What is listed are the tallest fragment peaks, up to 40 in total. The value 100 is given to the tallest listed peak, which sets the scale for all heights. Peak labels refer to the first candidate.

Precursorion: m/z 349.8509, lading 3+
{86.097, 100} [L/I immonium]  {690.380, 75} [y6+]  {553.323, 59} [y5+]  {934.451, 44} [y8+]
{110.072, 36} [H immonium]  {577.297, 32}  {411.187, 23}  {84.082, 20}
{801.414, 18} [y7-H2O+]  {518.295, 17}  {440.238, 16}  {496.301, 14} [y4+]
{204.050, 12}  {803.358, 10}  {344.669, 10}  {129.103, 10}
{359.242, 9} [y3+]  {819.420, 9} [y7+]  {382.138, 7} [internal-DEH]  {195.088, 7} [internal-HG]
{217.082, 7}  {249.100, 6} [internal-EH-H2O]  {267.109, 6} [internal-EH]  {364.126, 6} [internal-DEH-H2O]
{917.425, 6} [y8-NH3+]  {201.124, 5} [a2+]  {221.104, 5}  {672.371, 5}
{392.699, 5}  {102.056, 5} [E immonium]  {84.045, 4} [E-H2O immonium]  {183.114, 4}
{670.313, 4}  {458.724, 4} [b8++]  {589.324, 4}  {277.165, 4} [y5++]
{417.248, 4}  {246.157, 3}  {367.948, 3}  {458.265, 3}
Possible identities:
1) LDEHGHARI (0.99)
Calculated monoisotopic mass: 1046.5257 Da
Mass error: +4.9 ppm
Matched intensity: 68%
Backbone bonds with an ion: 7 of 8
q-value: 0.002
Organism: Homo sapiens

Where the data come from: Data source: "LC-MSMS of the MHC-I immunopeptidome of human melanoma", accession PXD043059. Biological source: Homo sapiens. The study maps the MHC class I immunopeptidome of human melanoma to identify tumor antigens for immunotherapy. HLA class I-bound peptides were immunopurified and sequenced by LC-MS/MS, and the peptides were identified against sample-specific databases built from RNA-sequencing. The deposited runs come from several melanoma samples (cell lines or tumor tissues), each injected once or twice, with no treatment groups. Experimental condition: extract: MHC class I immunoprecipitated peptides. The samples were not digested with a protease. MS used: orbitrap.